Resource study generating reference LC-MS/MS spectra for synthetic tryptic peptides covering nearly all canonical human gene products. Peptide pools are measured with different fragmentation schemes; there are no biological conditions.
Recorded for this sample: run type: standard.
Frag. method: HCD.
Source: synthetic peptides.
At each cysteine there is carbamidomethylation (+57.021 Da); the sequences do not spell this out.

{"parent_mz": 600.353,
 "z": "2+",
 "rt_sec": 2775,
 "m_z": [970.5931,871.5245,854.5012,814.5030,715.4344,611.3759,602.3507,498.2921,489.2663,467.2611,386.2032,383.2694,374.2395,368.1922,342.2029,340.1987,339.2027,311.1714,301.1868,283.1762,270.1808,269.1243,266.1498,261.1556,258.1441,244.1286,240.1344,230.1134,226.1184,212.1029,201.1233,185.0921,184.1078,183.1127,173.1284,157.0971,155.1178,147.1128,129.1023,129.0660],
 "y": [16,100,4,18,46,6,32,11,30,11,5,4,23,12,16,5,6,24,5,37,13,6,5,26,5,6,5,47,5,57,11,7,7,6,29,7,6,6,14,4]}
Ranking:
  GATVGVLLDLNK	near certain, 99%
Calculated monoisotopic mass: 1198.6921 Da
Bond coverage: 10 of 11
Peak assignments: 147.1128 [y1], 261.1556 [y2], 374.2395 [y3], 489.2663 [y4], 602.3507 [y5], 715.4344 [y6], 814.5030 [y7], 871.5245 [y8], 970.5931 [y9], 129.0660 [b2], 230.1134 [b3], 386.2032 [b5], 129.1023 [y1-H2O], 244.1286 [y2-NH3], 854.5012 [y8-NH3], 212.1029 [b3-H2O], 311.1714 [b4-H2O], 368.1922 [b5-H2O], 467.2611 [b6-H2O], 157.0971 [int(VG)], 173.1284 [int(TV-CO)], 183.1127 [int(TV-H2O)], 201.1233 [int(TV)], 240.1344 [int(TVG-H2O)], 258.1441 [int(TVG)], 270.1808 [int(GVL)], 342.2029 [int(LLD)]